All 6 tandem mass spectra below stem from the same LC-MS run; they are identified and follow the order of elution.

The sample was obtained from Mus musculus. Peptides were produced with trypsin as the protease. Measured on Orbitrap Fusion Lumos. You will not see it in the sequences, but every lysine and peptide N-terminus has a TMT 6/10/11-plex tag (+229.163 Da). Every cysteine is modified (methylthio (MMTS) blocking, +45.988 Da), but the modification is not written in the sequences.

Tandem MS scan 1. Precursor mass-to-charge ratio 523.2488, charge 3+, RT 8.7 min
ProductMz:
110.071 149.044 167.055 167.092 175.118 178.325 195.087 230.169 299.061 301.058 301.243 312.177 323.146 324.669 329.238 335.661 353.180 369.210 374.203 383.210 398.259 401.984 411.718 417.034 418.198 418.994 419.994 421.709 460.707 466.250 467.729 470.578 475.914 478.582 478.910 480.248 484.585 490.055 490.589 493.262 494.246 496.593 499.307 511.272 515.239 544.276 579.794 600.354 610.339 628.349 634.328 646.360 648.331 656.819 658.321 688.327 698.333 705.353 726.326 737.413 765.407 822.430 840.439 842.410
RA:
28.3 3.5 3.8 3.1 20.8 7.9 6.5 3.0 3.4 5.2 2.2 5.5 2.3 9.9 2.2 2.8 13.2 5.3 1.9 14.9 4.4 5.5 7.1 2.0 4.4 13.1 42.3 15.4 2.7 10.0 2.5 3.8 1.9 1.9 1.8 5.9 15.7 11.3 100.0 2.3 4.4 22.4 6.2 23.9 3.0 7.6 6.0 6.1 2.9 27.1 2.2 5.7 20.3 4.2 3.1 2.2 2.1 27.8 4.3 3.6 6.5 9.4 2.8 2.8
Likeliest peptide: VS[+79.9663]TEHGHQAHR
Chance of being right: 0.90
Other contenders: VST[+79.9663]EHGHQAHR, 0.05
The fragments leave the site open.
Explained peaks (top candidate):
175.12  y1
312.18  y2
383.21  y3
511.27  y4
648.33  y5
324.67  y5++
705.35  y6
353.18  y6++
842.41  y7
421.71  y7++
329.24  b1
726.33  b4
460.71  b6++
493.26  y4-H2O
494.25  y4-NH3
688.33  y6-NH3
398.26  b2-H3PO4
499.31  b3-H3PO4
628.35  b4-H3PO4
765.41  b5-H3PO4
822.43  b6-H3PO4
411.72  b6-H3PO4++
480.25  b7-H3PO4++
544.28  b8-H3PO4++
579.79  b9-H3PO4++
301.24  a1
698.33  a4
490.59  precursor-H3PO4+++
167.09  int. HG-CO
195.09  int. HG
323.15  int. GHQ
110.07  imm H
230.17  tag ion

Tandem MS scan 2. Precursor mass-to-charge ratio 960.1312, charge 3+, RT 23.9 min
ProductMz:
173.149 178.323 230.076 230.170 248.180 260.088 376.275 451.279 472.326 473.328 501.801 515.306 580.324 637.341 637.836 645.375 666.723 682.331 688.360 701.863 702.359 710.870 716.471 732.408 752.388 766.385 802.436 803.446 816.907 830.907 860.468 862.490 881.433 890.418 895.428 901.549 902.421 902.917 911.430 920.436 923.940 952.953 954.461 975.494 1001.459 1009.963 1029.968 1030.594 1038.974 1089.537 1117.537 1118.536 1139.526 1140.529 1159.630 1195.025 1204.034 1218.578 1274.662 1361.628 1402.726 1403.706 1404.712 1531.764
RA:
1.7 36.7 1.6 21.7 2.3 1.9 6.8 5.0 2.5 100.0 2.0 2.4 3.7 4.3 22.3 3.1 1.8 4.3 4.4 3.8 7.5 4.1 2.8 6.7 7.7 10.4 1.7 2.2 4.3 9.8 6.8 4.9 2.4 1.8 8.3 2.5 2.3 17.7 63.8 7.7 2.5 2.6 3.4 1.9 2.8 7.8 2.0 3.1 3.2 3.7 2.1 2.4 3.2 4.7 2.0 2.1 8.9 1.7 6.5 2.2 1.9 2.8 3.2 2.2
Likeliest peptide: Q[+0.9840]KANEEDEQEEGGDGASGDPK
Chance of being right: 0.95
Other contenders: QKAN[+0.9840]EEDEQEEGGDGASGDPK, 0.05
The fragments leave the site open.
Explained peaks (top candidate):
376.28  y1
473.33  y2
645.38  y4
732.41  y5
803.45  y6
860.47  y7
975.49  y8
1089.54  y10
1218.58  y11
716.47  b2
901.55  b4
451.28  b4++
1030.59  b5
1159.63  b6
580.32  b6++
1274.66  b7
637.84  b7++
1403.71  b8
702.36  b8++
1531.76  b9
766.39  b9++
830.91  b10++
895.43  b11++
923.94  b12++
1009.96  b14++
1001.46  b14-NH3++
1029.97  b15-NH3++
1195.03  b19-NH3++
954.46  precursor-NH3+++
230.08  int. GGD
260.09  int. SGD
230.17  tag ion
1404.71  b8 iso1

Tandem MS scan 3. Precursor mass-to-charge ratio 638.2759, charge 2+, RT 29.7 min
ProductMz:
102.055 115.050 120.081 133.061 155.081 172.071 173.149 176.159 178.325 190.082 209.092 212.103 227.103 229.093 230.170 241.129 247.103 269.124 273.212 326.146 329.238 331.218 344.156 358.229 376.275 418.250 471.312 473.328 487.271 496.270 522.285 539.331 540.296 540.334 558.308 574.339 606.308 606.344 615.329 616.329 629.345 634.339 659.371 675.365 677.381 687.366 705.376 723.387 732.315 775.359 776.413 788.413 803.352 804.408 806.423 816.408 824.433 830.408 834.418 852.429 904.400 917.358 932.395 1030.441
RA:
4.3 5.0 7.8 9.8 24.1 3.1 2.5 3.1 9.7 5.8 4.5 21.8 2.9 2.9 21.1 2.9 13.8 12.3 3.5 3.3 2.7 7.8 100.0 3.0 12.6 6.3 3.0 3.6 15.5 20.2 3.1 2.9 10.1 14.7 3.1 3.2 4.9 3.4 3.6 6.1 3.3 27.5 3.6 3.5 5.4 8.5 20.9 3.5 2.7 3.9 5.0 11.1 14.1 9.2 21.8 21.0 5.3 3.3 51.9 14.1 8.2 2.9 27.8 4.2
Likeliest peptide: TSS[+79.9663]FAEPGGGG
Chance of being right: 0.95
Other contenders: none
Explained peaks:
133.06  y2
190.08  y3
247.10  y4
344.16  y5
331.22  b1
418.25  b2
732.32  b4
803.35  b5
932.40  b6
115.05  y2-H2O
172.07  y3-H2O
229.09  y4-H2O
487.27  b3-H3PO4
634.34  b4-H3PO4
705.38  b5-H3PO4
834.42  b6-H3PO4
775.36  a5
904.40  a6
155.08  int. PG
209.09  int. EP-H2O
212.10  int. PGG
227.10  int. EP
269.12  int. PGGG
102.06  imm E
120.08  imm F
230.17  tag ion

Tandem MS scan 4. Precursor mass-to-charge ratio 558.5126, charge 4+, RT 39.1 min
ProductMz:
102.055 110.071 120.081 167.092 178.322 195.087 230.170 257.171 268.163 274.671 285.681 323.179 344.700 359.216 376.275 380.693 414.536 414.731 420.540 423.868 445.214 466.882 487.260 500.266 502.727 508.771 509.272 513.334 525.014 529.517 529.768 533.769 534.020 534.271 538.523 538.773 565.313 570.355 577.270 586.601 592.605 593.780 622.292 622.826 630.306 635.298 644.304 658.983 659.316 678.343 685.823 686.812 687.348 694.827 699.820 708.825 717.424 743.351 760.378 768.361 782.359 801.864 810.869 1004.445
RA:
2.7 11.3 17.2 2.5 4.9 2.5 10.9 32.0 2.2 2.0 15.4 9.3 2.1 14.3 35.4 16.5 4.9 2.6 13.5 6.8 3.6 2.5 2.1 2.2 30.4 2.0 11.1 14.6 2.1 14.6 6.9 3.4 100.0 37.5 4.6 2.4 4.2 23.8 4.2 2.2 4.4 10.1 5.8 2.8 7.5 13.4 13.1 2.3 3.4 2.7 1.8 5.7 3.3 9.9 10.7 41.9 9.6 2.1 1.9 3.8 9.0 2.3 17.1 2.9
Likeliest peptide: SRGDDEDIS[+79.9663]TEFGHK
Chance of being right: 0.85
Other contenders: SRGDDEDIST[+79.9663]EFGHK, 0.10
The fragments leave the site open.
Explained peaks (top candidate):
376.28  y1
513.33  y2
257.17  y2++
570.36  y3
285.68  y3++
717.42  y4
359.22  y4++
323.18  b4++
760.38  b5
380.69  b5++
445.21  b6++
1004.45  b7
502.73  b7++
414.73  y5-H2O++
508.77  y7-H3PO4++
565.31  y8-H3PO4++
622.83  y9-H3PO4++
687.35  y10-H3PO4++
743.35  b5-NH3
593.78  b9-H3PO4++
644.30  b10-H3PO4++
708.83  b11-H3PO4++
782.36  b12-H3PO4++
810.87  b13-H3PO4++
534.02  precursor-H3PO4++++
167.09  int. GH-CO
195.09  int. GH
102.06  imm E
110.07  imm H
120.08  imm F
230.17  tag ion
534.27  precursor-H3PO4++++ iso1

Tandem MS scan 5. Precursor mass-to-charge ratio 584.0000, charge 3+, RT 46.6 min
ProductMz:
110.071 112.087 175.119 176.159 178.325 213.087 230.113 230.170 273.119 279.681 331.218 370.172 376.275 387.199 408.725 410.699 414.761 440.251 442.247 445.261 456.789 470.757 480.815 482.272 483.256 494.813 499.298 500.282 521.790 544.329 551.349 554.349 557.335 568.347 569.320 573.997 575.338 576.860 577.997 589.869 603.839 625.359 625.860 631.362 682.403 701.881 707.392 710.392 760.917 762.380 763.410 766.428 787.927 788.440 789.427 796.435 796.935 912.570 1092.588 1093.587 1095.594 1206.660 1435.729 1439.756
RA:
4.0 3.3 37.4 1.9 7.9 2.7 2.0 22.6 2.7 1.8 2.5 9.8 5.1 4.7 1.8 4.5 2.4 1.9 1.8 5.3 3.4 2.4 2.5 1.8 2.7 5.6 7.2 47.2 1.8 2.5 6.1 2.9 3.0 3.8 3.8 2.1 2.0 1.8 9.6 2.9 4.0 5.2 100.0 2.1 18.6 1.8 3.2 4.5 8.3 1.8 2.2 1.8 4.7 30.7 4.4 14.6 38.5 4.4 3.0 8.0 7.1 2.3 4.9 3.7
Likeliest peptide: TNVSKFDLPN[+0.9840]R
Chance of being right: 0.99
Other contenders: none
Explained peaks:
175.12  y1
387.20  y3
500.28  y4
762.38  y6
1206.66  y8
603.84  y8++
710.39  y10++
331.22  b1
445.26  b2
544.33  b3
631.36  b4
494.81  b5++
568.35  b6++
625.86  b7++
682.40  b8++
788.44  b10++
273.12  y2-NH3
370.17  y3-NH3
482.27  y4-H2O
483.26  y4-NH3
701.88  y10-NH3++
578.00  precursor-H2O+++
213.09  int. PN[+0.9840]
707.39  int. SKFD
112.09  imm R-NH3
230.17  tag ion

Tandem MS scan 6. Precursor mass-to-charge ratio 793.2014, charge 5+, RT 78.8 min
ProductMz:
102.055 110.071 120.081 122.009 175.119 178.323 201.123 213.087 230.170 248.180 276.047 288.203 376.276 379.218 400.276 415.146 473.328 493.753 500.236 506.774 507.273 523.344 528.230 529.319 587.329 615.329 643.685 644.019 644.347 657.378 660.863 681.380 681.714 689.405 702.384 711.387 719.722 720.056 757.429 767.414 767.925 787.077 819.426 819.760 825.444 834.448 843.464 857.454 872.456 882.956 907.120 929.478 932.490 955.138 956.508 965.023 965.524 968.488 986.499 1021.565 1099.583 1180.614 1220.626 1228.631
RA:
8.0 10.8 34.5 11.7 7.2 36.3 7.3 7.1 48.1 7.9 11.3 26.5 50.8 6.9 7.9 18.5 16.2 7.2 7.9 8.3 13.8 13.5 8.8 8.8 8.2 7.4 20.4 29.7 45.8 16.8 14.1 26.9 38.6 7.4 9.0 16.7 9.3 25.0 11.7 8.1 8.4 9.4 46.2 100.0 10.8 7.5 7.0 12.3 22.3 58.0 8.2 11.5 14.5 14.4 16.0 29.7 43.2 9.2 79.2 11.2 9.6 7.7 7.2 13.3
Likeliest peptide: GLEDLDGGLGSCLPSDDLPFLEEPASGRRPESK at M+1
Chance of being right: 0.99
Other contenders: none
Explained peaks:
376.28  y1
689.41  y4
657.38  y10++
965.02  y15++
643.69  y15+++
1021.57  y16++
681.38  y16+++
719.72  y17+++
787.08  y19+++
1228.63  y20++
819.43  y20+++
400.28  b2
529.32  b3
644.35  b4
757.43  b5
872.46  b6
929.48  b7
986.50  b8
1099.58  b9
834.45  y13-NH3++
956.51  y15-NH3++
968.49  b8-H2O
415.15  int. PSDD
528.23  int. PSDDL
102.06  imm E
120.08  imm F
230.17  tag ion
644.02  y15+++ iso1
681.71  y16+++ iso1
720.06  y17+++ iso1
819.76  y20+++ iso1
965.52  y15++ iso1